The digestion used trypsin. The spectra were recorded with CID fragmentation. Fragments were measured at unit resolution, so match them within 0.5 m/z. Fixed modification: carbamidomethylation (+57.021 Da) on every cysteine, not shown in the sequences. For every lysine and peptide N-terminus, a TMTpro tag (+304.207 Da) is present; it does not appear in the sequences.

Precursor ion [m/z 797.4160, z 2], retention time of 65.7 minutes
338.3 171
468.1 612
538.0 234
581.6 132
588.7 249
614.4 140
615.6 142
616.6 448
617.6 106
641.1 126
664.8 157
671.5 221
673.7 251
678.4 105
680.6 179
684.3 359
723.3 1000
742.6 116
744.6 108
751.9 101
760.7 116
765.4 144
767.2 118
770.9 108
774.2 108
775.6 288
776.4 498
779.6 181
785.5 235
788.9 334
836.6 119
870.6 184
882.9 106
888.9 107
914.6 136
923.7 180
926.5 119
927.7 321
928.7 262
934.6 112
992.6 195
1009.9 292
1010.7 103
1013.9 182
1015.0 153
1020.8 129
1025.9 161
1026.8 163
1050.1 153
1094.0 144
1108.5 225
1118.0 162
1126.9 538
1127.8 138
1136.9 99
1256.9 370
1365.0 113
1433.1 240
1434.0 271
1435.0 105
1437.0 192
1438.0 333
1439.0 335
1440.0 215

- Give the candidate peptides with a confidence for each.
  YLVNEGFEYR 99%

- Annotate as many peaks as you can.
  338.3 → y2
614.4 → y4
671.5 → y5
914.6 → y7
1013.9 → y8
1126.9 → y9
581.6 → b2
680.6 → b3
923.7 → b5
1256.9 → b8
788.9 → prec-H2O 2+